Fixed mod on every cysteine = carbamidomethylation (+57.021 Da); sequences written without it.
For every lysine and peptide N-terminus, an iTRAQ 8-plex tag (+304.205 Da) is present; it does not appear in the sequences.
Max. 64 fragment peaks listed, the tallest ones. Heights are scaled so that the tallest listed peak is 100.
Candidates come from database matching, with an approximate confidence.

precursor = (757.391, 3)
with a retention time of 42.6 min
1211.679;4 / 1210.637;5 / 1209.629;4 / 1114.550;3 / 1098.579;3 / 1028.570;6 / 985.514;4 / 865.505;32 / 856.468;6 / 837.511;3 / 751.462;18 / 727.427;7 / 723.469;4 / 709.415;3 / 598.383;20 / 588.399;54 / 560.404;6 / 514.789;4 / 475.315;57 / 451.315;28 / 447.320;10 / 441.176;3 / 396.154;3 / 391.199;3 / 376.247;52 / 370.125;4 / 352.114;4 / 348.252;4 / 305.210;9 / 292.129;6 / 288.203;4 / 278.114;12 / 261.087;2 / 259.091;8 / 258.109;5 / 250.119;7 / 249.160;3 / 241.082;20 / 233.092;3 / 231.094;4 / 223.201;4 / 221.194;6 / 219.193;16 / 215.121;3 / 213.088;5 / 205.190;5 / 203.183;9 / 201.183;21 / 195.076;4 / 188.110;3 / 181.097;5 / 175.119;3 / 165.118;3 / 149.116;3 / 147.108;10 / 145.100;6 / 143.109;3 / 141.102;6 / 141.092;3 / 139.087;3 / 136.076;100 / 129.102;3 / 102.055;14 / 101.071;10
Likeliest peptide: AVLYNYQEEEEFK [firm, 99%]
Modified residues: only the fixed ones; Formula: C90[13C]14H156N22[15N]2O32; Share of listed intensity explained: 75%; Cleavages seen: 12 of 12
Assigned peaks:
1211.679;4 = ? / 1210.637;5 = ? / 1209.629;4 = ? / 1114.550;3 = y6 / 1098.579;3 = ? / 1028.570;6 = b6 / 985.514;4 = y5 / 865.505;32 = b5 / 856.468;6 = y4 / 837.511;3 = a5 / 751.462;18 = b4 / 727.427;7 = y3 / 723.469;4 = a4 / 709.415;3 = y3-H2O / 598.383;20 = y2 / 588.399;54 = b3 / 560.404;6 = a3 / 514.789;4 = ? / 475.315;57 = b2 / 451.315;28 = y1 / 447.320;10 = a2 / 441.176;3 = int YNY / 396.154;3 = ? / 391.199;3 = ? / 376.247;52 = b1 / 370.125;4 = ? / 352.114;4 = ? / 348.252;4 = a1 / 305.210;9 = tag ion / 292.129;6 = int YQ / 288.203;4 = ? / 278.114;12 = int YN / 261.087;2 = ? / 259.091;8 = int EE / 258.109;5 = int QE / 250.119;7 = int YN-CO / 249.160;3 = ? / 241.082;20 = int EE-H2O / 233.092;3 = ? / 231.094;4 = ? / 223.201;4 = ? / 221.194;6 = ? / 219.193;16 = ? / 215.121;3 = ? / 213.088;5 = ? / 205.190;5 = ? / 203.183;9 = ? / 201.183;21 = ? / 195.076;4 = ? / 188.110;3 = ? / 181.097;5 = ? / 175.119;3 = ? / 165.118;3 = ? / 149.116;3 = ? / 147.108;10 = ? / 145.100;6 = ? / 143.109;3 = ? / 141.102;6 = ? / 141.092;3 = ? / 139.087;3 = ? / 136.076;100 = immonium Y / 129.102;3 = ? / 102.055;14 = immonium E / 101.071;10 = immonium Q

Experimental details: The biological material was derived from Capra hircus. Sample conditions: strain: Anhui white goat; material: ovary; itraq mix: prepubertal and pubertal ovaries. Digestion of the proteins employed trypsin. Acquisition instrument: Q Exactive HF.